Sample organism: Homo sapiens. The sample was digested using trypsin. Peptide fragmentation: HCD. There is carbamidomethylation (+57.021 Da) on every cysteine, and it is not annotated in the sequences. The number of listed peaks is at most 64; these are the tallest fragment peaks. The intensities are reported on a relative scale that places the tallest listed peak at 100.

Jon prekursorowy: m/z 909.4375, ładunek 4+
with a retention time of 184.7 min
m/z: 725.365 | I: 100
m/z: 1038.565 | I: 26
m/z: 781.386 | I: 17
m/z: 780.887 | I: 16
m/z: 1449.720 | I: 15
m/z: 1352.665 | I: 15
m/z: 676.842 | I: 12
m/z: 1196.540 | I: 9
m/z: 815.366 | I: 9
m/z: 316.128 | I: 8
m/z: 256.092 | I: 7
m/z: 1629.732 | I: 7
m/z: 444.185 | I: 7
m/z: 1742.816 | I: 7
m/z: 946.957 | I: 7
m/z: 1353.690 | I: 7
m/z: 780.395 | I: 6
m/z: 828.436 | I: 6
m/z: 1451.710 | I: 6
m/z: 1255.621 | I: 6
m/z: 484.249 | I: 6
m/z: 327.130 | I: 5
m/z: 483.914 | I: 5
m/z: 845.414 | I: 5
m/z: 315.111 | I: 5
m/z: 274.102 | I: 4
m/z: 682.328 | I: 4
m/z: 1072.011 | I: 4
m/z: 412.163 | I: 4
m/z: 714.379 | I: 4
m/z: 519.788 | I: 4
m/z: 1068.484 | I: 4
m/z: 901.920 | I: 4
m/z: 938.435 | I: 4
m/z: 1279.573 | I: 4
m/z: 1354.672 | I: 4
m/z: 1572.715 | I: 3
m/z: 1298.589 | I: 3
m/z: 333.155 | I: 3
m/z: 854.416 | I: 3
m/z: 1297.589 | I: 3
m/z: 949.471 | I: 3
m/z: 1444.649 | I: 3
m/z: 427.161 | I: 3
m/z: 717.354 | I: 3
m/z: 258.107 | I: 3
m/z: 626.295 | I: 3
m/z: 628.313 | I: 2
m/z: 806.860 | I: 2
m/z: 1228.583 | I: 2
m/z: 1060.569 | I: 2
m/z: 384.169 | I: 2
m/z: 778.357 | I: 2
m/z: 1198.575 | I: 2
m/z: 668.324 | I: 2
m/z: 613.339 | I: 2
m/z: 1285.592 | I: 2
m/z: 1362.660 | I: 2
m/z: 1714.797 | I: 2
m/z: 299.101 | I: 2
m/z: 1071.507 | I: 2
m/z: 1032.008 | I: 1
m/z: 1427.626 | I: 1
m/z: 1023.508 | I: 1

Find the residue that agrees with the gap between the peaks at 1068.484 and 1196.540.
Subtraction gives 128.056, which matches the residue mass of glutamine (Q) (128.059).

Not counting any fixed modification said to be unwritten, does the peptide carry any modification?
No, nothing to report.

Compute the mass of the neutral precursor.
3633.721 Da, obtained as 4 × (m/z − 1.00728).

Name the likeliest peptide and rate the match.
DGTAYYFHLQTFQGIWEQPPGCPLNTSHLTR 99%

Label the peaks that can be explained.
256.09	b3-H2O+
258.11	int EQ
274.10	b3+
315.11	int PGC
316.13	int WE
327.13	b4-H2O+
333.16	int FQG
412.16	int PPGC
444.19	int WEQ
483.91	y13+++
484.25	y13+++ isotope
519.79	y9++
613.34	y5+
628.31	y11++
668.32	y12-NH3++
676.84	y12++
714.38	y6+
725.37	y13++
778.36	b13-NH3++
780.40	y14-H2O++
780.89	y14-NH3++
781.39	y14-NH3++ isotope
806.86	b14-NH3++
815.37	b14++
828.44	y7+
845.41	y15-NH3++
938.44	y16-NH3++
946.96	y16++
1023.51	y18-NH3++
1032.01	y18++
1038.57	y9+
1068.48	b9+
1196.54	b10+
1255.62	y11+
1279.57	b11-H2O+
1297.59	b11+
1298.59	b11+ isotope
1352.67	y12+
1427.63	b12-NH3+
1444.65	b12+
1449.72	y13+
1572.72	b13+
1629.73	b14+
1742.82	b15+

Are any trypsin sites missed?
Count: 0.

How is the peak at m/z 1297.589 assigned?
m/z 1297.589 is due to b11+, that is, the first 11 residues (DGTAYYFHLQT), charge 1+.

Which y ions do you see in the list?
y5, y6, y7, y9, y11, y12, y13, y16 and y18.

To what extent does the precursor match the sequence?
Taking 909.4348 as the calculated m/z, the error equals +3.0 ppm.